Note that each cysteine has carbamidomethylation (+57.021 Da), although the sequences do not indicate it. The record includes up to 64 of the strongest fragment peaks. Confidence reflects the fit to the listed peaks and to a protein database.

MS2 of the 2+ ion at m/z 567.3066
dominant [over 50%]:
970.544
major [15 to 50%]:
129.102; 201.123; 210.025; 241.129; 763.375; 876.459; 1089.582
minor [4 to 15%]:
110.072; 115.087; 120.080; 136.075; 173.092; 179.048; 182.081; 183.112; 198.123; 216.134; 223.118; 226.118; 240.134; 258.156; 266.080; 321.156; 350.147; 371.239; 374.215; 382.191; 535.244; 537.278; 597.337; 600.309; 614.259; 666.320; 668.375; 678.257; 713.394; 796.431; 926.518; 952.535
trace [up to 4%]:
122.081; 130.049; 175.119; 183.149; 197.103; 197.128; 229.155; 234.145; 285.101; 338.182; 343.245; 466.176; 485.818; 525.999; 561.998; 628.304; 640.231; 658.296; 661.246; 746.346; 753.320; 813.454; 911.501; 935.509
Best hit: TRLPEAQRY
ID confidence: secure
Other candidates: nothing close
Modified residues: none
Elemental formula: C49H80N16O15
Precursor error: -0.2 ppm
Explained intensity: 34%
Cleavages seen: 7 of 8
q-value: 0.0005
Species: Caenorhabditis elegans
Neutral mass: 1132.599 Da
Order taken from the database: T1-R2
Peak assignments: 182.081: y1, 338.182: y2, 537.278: y4, 666.320: y5, 763.375: y6, 382.191: y6++, 876.459: y7, 258.156: b2, 371.239: b3, 597.337: b5, 668.375: b6, 796.431: b7, 952.535: b8, 321.156: y2-NH3, 746.346: y6-NH3, 241.129: b2-NH3, 935.509: b8-NH3, 343.245: a3, 136.075: immonium Y

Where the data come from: The analysed material came from Caenorhabditis elegans. Conditions of this sample: strain: syp-4::ha(ie29); gfp::cosa-1(meIs8); genotype: HA-tagged SYP-4, GFP-tagged COSA-1; material: meiotic nuclei from germline; time: young adult (48 hours after L1); medium: peptone-enriched nematode growth medium with E. coli OP50; treatment: bait: anti-HA antibody (SYP-4::HA); extract: anti-HA immunoprecipitation, in-gel digestion. Proteolysis was carried out with chymotrypsin.